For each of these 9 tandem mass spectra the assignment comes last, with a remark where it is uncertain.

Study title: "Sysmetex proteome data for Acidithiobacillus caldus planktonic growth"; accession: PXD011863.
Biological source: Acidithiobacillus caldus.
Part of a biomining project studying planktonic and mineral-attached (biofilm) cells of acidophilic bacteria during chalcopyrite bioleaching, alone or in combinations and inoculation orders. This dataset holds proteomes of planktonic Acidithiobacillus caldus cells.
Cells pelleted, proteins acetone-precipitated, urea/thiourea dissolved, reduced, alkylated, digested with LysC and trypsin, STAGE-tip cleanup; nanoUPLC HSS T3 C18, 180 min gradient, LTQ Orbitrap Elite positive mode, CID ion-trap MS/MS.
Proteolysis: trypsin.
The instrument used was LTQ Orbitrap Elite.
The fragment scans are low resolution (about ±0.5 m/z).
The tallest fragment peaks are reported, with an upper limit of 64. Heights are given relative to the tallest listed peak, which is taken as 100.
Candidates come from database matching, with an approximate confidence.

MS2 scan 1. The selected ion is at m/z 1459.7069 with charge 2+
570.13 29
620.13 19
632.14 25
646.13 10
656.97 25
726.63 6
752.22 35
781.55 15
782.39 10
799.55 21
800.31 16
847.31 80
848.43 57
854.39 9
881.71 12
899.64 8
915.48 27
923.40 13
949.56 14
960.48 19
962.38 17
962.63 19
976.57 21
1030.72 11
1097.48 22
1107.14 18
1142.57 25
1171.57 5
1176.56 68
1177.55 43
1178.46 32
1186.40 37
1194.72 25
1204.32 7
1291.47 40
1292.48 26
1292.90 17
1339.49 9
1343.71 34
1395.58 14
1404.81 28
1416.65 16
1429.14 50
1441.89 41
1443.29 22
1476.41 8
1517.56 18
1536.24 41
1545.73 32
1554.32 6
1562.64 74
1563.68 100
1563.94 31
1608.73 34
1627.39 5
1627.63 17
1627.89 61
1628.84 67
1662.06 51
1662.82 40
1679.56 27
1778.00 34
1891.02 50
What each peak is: 620.13 y5-NH3; 646.13 b6; 847.31 y7; 962.63 y8; 1142.57 b11; 1176.56 y10; 1177.55 y10 iso1; 1291.47 y11; 1292.48 y11 iso1; 1339.49 b13-NH3; 1404.81 y12; 1562.64 y14; 1627.89 b16; 1628.84 b16 iso1; 1662.06 y15
Ranked matches:
  DVTTDNGNVILDVTGLDLTDPLAMEMR 90%
Matched intensity: 35%
Bond coverage: 9 of 26
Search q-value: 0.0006
Order taken from the database: D1-N6, G7-L11, T14-G15, L18-T19, P21-R27

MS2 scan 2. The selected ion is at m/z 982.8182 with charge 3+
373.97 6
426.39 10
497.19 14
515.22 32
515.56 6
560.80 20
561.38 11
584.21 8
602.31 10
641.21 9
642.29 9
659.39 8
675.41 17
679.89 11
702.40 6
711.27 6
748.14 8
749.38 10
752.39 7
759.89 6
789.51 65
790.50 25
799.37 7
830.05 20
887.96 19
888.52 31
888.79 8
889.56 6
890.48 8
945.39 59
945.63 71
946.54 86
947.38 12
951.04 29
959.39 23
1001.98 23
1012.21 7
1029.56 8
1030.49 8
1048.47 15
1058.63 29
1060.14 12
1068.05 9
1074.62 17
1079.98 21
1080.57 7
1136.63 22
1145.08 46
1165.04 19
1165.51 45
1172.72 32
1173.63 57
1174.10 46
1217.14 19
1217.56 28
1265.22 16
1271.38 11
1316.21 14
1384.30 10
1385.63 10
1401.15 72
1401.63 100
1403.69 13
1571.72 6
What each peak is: 497.19 b5-H2O; 515.22 b5; 561.38 y5; 584.21 b6-H2O; 602.31 b6; 641.21 b7-H2O; 659.39 b7; 675.41 y7; 679.89 y13++; 789.51 y8; 790.50 y8 iso1; 887.96 b17++; 888.52 y9; 945.63 y10; 959.39 b10-NH3; 1029.56 b11-H2O; 1058.63 y11; 1079.98 b21++; 1136.63 b22++; 1165.51 b23++; 1172.72 y12; 1401.15 b28++; 1571.72 b16-NH3
Ranked matches:
  ADTNLSGPGYANQIDAWNLGVNGGLMGIK 90%
Matched intensity: 42%
Bond coverage: 13 of 28
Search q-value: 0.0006
Order taken from the database: A1-L5, P8-A16, L25-I28

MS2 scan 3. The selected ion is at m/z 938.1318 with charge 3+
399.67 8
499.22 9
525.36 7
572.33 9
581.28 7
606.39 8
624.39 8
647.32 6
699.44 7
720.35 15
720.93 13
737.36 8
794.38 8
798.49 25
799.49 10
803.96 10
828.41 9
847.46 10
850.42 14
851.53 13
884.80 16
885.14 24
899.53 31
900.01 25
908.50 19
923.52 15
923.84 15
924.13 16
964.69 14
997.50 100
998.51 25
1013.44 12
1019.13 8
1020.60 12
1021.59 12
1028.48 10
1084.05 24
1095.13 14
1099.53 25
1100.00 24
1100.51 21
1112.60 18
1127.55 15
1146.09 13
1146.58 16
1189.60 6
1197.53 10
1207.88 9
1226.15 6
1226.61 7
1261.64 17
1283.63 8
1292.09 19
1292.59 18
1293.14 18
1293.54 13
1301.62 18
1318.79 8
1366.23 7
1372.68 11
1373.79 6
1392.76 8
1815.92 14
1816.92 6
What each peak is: 499.22 y10++; 525.36 b6; 606.39 b7-H2O; 624.39 b7; 699.44 y6; 737.36 b8; 794.38 y16-H2O++; 899.53 b19-H2O++; 908.50 b19++; 964.69 b10; 997.50 y10; 998.51 y10 iso1; 1095.13 y22++; 1189.60 b13-H2O; 1207.88 b13; 1261.64 y12; 1372.68 y13-H2O; 1373.79 y13-H2O iso1; 1815.92 b19; 1816.92 b19 iso1
Ranked matches:
  AAPLATVINIGSVAGSETYPGGSGYTAC[Carbamidomethyl]K 90%
Matched intensity: 35%
Bond coverage: 8 of 28
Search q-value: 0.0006
Order taken from the database: A1-T6, N9-I10, G11-V13, A14-E17, T18-Y19, P20-S23, G24-K29

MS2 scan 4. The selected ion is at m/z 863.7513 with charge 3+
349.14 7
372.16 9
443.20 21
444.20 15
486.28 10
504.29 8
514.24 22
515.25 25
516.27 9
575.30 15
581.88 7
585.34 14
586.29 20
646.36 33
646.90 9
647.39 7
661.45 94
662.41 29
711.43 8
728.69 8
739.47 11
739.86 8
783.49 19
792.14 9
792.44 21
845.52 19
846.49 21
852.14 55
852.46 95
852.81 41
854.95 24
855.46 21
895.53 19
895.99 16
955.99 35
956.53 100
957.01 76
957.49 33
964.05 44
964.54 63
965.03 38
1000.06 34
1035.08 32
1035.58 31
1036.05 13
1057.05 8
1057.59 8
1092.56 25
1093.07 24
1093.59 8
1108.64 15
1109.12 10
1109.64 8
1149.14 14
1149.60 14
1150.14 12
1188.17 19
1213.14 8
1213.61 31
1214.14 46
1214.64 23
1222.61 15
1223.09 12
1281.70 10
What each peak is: 372.16 y3-NH3; 443.20 y4-NH3; 575.30 b6-NH3; 581.88 y10++; 585.34 b11++; 646.36 y11++; 661.45 y6; 662.41 y6 iso1; 739.47 y19+++; 783.49 b14-H2O++ or b8-NH3; 792.14 y21+++ or b14++; 895.53 y15++; 964.05 y16++; 1035.08 y18++; 1108.64 y19++; 1213.14 b22-H2O++
Ranked matches:
  QSGTFAAHQQLEERVMDSNALEK 90%
Matched intensity: 24%
Bond coverage: 8 of 22
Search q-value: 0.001
Order taken from the database: Q1-T4, Q9-L11, R14-D17, S18-K23

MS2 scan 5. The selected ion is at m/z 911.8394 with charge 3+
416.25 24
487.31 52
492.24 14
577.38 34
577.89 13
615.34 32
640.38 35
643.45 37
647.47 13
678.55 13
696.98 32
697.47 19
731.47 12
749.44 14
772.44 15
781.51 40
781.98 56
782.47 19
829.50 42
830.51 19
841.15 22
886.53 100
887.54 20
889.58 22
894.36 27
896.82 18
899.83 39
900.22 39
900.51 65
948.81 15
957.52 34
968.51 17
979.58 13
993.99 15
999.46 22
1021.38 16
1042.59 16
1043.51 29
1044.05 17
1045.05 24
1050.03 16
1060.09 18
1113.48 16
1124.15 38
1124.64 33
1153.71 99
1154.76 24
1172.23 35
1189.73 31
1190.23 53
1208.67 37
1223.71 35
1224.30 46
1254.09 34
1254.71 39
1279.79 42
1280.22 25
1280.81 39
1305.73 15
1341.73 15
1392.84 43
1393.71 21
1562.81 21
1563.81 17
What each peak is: 416.25 y3; 487.31 y4; 577.38 y12++; 643.45 y6; 696.98 b13++; 731.47 b14-H2O++; 772.44 y7; 781.98 b15-H2O++; 829.50 y8; 830.51 y8 iso1; 886.53 y9; 887.54 y9 iso1; 957.52 y10; 1124.15 b23++; 1153.71 y12; 1154.76 y12 iso1; 1189.73 y24++; 1208.67 b11; 1223.71 b25++; 1254.71 y13; 1279.79 b12; 1280.22 b26++; 1341.73 y14; 1392.84 b13; 1393.71 b13 iso1
Ranked matches:
  ELLPVVDSLELALSTPVAGGEGVAQLR 99%
Matched intensity: 49%
Bond coverage: 15 of 26
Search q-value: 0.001
Order taken from the database: E1-L3, P4-L11, P16-V17, G22-V23

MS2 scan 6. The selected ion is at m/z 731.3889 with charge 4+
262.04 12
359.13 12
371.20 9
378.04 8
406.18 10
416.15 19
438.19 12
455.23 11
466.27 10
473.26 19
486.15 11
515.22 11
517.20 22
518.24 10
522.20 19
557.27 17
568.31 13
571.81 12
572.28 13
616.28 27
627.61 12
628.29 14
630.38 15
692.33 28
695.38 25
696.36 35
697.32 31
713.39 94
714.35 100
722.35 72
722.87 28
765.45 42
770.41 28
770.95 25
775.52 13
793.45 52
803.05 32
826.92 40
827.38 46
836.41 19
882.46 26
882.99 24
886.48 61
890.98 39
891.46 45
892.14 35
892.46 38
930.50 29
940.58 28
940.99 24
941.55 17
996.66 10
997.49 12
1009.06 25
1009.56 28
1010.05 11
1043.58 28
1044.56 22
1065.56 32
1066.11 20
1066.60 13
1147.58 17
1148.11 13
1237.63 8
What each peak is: 359.13 b4-H2O; 416.15 y4; 517.20 y5; 630.38 y6; 692.33 b15++; 770.41 y14++; 775.52 y7-H2O; 793.45 y7; 827.38 y15++; 891.46 y16++; 930.50 b11; 940.58 y17++; 997.49 y18++; 1009.06 b21++; 1043.58 b12; 1044.56 b12 iso1; 1065.56 b22++; 1147.58 b23++
Ranked matches:
  TFAGPGGLTGALVQIDGHPNILYLTPDGK 90%
Matched intensity: 29%
Bond coverage: 10 of 28
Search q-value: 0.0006
Order taken from the database: T1-A11, D16-I21, P26-K29

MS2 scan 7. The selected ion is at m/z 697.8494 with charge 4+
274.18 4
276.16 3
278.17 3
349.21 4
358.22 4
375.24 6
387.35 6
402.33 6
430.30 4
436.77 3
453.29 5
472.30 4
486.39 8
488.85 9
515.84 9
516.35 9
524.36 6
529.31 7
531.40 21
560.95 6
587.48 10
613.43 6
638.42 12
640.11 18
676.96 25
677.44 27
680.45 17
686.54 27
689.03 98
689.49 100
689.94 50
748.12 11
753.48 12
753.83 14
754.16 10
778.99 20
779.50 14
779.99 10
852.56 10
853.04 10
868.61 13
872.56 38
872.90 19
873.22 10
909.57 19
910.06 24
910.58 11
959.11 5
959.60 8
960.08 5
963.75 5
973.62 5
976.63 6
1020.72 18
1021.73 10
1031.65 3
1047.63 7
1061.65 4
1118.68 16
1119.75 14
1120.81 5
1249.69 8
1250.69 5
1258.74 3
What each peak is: 274.18 y2; 402.33 y3; 453.29 b4; 486.39 y8++; 531.40 y4; 638.42 b12++; 640.11 b18+++; 753.83 b21+++; 778.99 b15++; 852.56 b16++; 872.56 y7; 909.57 b17++; 959.11 b18++
Ranked matches:
  [Gln->pyro-Glu]-QLLDHAAEHGYGIPAFNVNNLEQVR 90%
Matched intensity: 20%
Bond coverage: 9 of 24
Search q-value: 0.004
Order taken from the database: Q1-D4, H5-G12, I13-A15, N19-L21, V24-R25

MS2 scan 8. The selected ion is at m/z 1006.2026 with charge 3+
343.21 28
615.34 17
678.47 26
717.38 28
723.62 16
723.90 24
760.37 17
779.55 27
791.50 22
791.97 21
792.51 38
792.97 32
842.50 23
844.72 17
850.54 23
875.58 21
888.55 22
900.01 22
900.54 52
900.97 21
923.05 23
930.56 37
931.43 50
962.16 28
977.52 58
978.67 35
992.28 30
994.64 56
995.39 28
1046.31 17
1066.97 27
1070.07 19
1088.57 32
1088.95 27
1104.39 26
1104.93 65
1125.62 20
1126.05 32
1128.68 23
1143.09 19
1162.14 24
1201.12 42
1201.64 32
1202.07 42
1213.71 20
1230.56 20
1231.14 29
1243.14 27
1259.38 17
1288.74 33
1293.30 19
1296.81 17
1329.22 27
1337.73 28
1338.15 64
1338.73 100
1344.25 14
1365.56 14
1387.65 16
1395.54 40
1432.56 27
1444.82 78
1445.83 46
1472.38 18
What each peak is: 343.21 y3; 717.38 b14++; 792.97 y14++; 842.50 b8; 931.43 y16++; 1128.68 a12; 1213.71 y10; 1338.15 b25++
Ranked matches:
  FGIVNPTIVGGTIYLGNSWDWVNAVPVK 60%

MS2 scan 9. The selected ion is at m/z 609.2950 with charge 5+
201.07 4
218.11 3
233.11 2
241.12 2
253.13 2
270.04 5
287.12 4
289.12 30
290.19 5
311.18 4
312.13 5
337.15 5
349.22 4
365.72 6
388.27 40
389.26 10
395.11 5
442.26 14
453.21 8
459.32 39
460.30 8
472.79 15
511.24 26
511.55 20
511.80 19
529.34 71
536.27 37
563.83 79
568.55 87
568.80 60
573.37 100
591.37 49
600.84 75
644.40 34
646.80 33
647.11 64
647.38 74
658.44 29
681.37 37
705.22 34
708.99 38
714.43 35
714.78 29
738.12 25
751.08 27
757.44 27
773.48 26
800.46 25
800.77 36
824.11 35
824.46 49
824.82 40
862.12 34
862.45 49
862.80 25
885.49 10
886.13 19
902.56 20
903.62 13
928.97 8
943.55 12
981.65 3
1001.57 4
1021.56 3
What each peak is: 218.11 y2; 287.12 y6++; 289.12 y3; 388.27 y4; 389.26 y4 iso1; 442.26 y5-NH3; 459.32 y5; 460.30 y5 iso1; 472.79 b8++; 529.34 b9++; 573.37 y6; 644.40 y7; 658.44 b11++; 681.37 b16+++; 757.44 b18+++; 773.48 y8; 824.11 b20+++; 862.12 b21+++; 885.49 y9-NH3; 886.13 b22+++; 902.56 y9; 903.62 y9 iso1; 1001.57 y10; 1021.56 b16++
Ranked matches:
  LDHEALHQLEEEHHHWVEEANAVAAK 99%
Matched intensity: 36%
Bond coverage: 12 of 25
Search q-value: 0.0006
Order taken from the database: L1-Q8, E12-W16, A25-K26